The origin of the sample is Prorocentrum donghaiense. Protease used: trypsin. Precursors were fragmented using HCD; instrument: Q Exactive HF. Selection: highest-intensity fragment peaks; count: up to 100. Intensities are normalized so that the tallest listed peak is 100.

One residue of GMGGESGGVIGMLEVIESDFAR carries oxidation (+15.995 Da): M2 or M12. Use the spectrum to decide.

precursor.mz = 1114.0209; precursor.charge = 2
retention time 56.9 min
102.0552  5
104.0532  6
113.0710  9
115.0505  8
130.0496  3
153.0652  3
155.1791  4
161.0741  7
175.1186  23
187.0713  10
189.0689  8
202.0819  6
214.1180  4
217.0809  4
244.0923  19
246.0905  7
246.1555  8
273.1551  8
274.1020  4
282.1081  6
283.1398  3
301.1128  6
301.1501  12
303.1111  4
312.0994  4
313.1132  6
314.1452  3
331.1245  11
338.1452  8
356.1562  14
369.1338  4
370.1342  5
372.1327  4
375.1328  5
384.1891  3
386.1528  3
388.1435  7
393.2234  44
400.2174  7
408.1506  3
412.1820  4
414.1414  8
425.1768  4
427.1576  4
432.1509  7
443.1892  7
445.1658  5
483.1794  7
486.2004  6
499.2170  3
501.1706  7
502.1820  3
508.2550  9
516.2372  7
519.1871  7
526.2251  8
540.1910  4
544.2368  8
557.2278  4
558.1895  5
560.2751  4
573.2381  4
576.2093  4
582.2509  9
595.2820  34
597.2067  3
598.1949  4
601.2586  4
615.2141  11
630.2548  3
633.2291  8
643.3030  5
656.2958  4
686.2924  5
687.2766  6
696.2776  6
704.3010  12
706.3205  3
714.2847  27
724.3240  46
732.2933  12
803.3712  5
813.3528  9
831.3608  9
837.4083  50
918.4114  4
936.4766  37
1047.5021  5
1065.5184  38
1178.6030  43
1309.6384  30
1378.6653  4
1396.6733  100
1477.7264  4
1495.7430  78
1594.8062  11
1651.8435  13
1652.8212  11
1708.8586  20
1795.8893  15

ion(s): y13 at 1495.7430, y16 at 1708.8586 and y17 at 1795.8893 | fits: M12 | does not fit: M2. site: M12 | peptide: GMGGESGGVIGM[Oxidation]LEVIESDFAR.

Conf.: 99%
Matched peaks: 102.06: immonium E, 104.05: immonium M, 115.05: internal GG, 161.07: a2, 175.12: y1, 187.07: internal GE, 189.07: b2, 202.08: internal SGG, 214.12: internal GGV, 217.08: internal ES, 244.09: internal GGE, 246.09: b3, 246.16: y2, 274.10: internal GES, 301.15: internal SGGV, 303.11: b4, 331.12: internal GGES, 375.13: internal MGGE, 393.22: y3, 414.14: b5-H2O, 432.15: b5, 501.17: b6-H2O, 508.26: y4, 519.19: b6, 576.21: b7, 595.28: y5, 615.21: b8-H2O, 633.23: b8, 704.30: a9, 706.32: y6-H2O, 714.28: b9-H2O, 724.32: y6, 732.29: b9, 837.41: y7, 936.48: y8, 1047.50: y9-H2O, 1065.52: y9, 1178.60: y10, 1477.73: y13-H2O, 1495.74: y13, 1594.81: y14, 1651.84: y15, 1708.86: y16, 1795.89: y17